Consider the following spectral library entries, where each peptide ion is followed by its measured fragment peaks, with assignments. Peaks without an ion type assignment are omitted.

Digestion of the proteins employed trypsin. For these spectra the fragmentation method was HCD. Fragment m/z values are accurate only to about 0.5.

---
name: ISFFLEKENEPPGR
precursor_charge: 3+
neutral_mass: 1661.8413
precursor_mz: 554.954
Mz: [120.09, 173.11, 175.08, 201.13, 329.06, 330.13, 426.20, 427.29, 463.71, 528.25, 549.10, 584.93, 658.42, 732.05, 775.62, 798.37]
y: [498, 212, 108, 221, 92, 115, 532, 143, 144, 213, 91, 513, 760, 720, 999, 134]
annotation: ["imm(F)", "a2+", "y1+", "b2+", "y3+", "b3-H2O+", "y4+", "y4+ M+1", "y8++", "y9++", "parent-H2O+++", "y10++", "y11++", "y12++", "y13++", "y7+"]
Estimated confidence: 0.99

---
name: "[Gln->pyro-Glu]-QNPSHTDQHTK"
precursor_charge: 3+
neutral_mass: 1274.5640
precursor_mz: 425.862
Mz: [110.12, 129.19, 147.15, 209.10, 226.18, 248.28, 351.09, 365.33, 367.30, 377.47, 385.22, 419.97, 433.88, 477.45, 495.22, 513.25, 525.70, 628.22, 729.30, 730.30, 763.23, 866.42]
y: [366, 221, 134, 163, 380, 370, 624, 136, 85, 191, 77, 999, 388, 296, 77, 97, 502, 110, 204, 106, 80, 73]
annotation: ["imm(H)", "y1-H2O+", "y1+", "b2-NH3+", "b2+", "y2+", "y9+++", "y6++", "y3-H2O+", "b10+++", "y3+", "parent-H2O+++", "y7++", "y8++", "y4-H2O+", "y4+", "y9++", "y5+", "y6+", "y6+ M+1", "b7+", "y7+"]
Estimated confidence: 0.99

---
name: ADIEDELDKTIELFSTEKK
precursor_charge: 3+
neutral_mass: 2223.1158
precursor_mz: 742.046
Mz: [120.06, 129.17, 147.10, 159.13, 187.14, 215.16, 275.19, 300.20, 429.24, 592.22, 593.29, 662.45, 673.27, 680.24, 718.57, 739.36, 776.63, 835.45, 841.09, 852.45, 853.39, 889.68, 898.66, 954.15, 963.22, 981.47, 982.52]
y: [53, 124, 38, 58, 117, 162, 94, 155, 84, 115, 48, 59, 48, 165, 104, 180, 167, 53, 219, 94, 65, 87, 999, 214, 492, 72, 37]
annotation: ["imm(F)", "y1-H2O+ or y2-H2O++", "y1+", "a2+", "b2+", "b4++", "y2+", "b3+", "b4+", "y5+", "y5+ M+1", "y11++", "b6+", "y17+++", "y18+++", "y6+", "y13++", "y7-NH3+", "y14++", "y7+", "y7+ M+1", "y15-H2O++", "y15++", "y16-H2O++", "y16++", "y8+", "y8+ M+1"]
Estimated confidence: 0.99

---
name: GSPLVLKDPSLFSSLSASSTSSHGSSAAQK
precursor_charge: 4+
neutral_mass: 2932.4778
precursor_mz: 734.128
Mz: [120.14, 129.16, 147.19, 242.14, 327.22, 355.17, 417.10, 454.25, 567.28, 574.31, 617.94, 628.08, 648.37, 653.46, 696.74, 715.14, 744.59, 753.51, 785.21, 789.89, 797.03, 831.55, 840.51, 860.62, 872.39, 898.42, 914.17, 930.72]
y: [357, 344, 86, 83, 76, 77, 72, 162, 103, 115, 427, 96, 143, 527, 868, 77, 85, 616, 106, 252, 732, 119, 999, 218, 87, 100, 480, 76]
annotation: ["imm(F)", "y1-H2O+", "y1+", "b3+", "a4+", "b4+", "y4+", "b5+", "b6+", "y6-NH3+ or y12++", "y13++", "b12++", "y7+", "y14++", "y15++", "b14++", "y16-H2O++", "y16++", "y8+", "y24+++", "y17++", "y18-H2O++", "y18++", "y26+++", "y9+", "y27+++", "y19++", "y28+++"]
Estimated confidence: 0.99

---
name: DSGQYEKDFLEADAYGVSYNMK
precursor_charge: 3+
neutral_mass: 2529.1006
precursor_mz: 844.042
Mz: [129.14, 136.11, 375.17, 392.12, 555.24, 610.03, 642.27, 643.22, 656.91, 680.16, 683.37, 692.44, 731.26, 741.38, 798.26, 799.41, 804.31, 808.29, 809.40, 838.08, 895.86, 961.42, 1218.54]
y: [259, 592, 180, 214, 466, 314, 534, 219, 353, 258, 195, 194, 214, 265, 999, 347, 179, 275, 185, 181, 903, 306, 341]
annotation: ["y1-H2O+", "imm(Y)", "y3-NH3+", "y3+", "y4+", "y11++", "y5+", "y5+ M+1", "b11++", "b6+", "b12-H2O++", "b12++", "y13++", "y6+", "y7+", "y7+ M+1", "y14++", "b7+", "b7+ M+1", "parent-H2O+++", "b16++", "y8+", "y11+"]
Estimated confidence: 0.99